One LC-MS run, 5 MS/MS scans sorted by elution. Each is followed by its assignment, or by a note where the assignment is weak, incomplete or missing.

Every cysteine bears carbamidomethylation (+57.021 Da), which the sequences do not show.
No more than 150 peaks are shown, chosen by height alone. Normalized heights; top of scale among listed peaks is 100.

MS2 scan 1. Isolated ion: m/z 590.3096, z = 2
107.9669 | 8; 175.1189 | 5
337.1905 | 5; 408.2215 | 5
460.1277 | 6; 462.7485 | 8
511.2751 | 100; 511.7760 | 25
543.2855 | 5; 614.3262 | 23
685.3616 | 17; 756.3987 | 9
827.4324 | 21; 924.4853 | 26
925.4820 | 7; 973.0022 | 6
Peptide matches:
* GTPPAAVAADGPR (secure)
Mass error: +0.2 ppm | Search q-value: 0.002 | Stretches of unproven order: G1-T2, V7-P12
What each peak is: 175.1189 y1 +R | 685.3616 y7 | 756.3987 y8 +A | 827.4324 y9 +A | 924.4853 y10 +P | 462.7485 y10^2+ | 511.2751 y11^2+ +P | 511.7760 y11^2+ isotope | 925.4820 y10 isotope

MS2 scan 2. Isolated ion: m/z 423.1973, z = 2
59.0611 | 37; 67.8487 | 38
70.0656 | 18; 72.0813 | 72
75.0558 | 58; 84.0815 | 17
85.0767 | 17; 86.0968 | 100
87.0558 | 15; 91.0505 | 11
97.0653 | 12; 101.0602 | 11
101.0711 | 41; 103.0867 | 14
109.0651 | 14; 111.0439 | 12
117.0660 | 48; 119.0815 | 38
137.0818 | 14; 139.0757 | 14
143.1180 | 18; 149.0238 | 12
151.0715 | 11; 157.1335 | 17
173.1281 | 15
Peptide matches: none found

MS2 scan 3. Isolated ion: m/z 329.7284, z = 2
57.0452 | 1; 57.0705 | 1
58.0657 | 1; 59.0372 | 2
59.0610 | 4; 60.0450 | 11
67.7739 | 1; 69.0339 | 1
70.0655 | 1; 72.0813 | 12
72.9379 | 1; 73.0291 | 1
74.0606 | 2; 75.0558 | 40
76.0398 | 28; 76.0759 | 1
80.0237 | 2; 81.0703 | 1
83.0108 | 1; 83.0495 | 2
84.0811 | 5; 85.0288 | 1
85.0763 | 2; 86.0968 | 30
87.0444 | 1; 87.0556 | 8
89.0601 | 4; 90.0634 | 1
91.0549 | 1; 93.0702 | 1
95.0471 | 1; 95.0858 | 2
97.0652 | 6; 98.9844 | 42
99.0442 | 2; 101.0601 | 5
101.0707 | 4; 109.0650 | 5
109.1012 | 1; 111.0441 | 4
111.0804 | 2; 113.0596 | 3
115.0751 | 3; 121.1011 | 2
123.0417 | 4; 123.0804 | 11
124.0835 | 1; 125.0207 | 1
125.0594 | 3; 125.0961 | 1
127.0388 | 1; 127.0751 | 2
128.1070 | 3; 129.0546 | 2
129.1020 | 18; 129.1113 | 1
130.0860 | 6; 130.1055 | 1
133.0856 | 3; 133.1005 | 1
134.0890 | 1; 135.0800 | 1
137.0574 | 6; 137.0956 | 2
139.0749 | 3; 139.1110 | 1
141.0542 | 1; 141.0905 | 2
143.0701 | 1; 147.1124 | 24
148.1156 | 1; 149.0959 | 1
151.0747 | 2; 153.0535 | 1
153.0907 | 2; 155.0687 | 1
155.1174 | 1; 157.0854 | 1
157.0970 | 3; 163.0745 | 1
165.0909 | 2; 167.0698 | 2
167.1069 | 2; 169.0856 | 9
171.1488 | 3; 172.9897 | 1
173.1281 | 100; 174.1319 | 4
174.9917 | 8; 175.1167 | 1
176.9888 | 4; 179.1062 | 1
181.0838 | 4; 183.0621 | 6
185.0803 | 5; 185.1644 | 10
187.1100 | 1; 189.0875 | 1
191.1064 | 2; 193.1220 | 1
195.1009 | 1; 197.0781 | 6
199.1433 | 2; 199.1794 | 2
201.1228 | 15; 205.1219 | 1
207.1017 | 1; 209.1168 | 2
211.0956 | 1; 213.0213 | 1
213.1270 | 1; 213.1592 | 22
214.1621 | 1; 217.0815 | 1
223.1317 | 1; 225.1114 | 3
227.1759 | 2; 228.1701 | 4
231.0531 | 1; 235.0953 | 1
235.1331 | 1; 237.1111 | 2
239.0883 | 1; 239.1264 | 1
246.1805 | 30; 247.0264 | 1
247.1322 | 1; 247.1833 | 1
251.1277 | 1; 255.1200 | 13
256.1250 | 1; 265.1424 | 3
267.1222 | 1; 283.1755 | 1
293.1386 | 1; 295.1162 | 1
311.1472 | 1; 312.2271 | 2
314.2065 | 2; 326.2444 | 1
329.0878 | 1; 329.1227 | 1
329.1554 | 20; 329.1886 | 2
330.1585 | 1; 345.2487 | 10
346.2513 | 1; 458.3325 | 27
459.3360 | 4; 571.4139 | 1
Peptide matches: not identified

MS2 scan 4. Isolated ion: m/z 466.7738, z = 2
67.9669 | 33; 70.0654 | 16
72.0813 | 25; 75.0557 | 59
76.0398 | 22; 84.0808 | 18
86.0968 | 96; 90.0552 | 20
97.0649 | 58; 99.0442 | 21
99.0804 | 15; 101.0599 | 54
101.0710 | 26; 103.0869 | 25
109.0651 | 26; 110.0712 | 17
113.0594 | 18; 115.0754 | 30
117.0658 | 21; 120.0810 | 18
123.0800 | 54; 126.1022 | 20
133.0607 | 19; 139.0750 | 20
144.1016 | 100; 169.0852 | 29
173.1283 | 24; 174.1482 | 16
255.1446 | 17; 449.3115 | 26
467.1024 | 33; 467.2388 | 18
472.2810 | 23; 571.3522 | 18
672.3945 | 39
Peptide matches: unassigned

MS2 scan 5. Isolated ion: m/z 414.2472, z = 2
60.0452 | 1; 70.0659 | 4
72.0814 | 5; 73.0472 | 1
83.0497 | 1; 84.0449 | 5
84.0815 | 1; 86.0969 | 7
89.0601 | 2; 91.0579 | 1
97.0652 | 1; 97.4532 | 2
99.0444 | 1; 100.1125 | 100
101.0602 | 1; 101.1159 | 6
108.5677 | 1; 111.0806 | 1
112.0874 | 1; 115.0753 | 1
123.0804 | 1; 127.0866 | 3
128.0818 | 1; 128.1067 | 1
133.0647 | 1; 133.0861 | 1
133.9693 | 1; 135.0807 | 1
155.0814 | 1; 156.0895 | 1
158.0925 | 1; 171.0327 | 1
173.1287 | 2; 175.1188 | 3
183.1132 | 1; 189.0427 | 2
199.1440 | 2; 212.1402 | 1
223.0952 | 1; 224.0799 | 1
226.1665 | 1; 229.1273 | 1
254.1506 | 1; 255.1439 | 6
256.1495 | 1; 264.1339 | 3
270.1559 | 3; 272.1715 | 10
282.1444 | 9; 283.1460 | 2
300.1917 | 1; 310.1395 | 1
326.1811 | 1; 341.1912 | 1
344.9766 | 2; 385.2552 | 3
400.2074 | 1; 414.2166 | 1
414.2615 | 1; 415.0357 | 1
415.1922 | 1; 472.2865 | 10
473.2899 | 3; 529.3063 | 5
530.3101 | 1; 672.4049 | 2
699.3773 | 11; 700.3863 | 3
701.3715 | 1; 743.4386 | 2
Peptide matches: unknown

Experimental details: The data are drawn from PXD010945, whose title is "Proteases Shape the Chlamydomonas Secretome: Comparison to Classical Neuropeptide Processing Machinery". The sample material stems from Chlamydomonas reinhardtii. Sample details: material: soluble secretome of mating gametes; extract: SDS-PAGE gel slice, tryptic digest. Digestion of the proteins employed trypsin. Recorded on Orbitrap Fusion.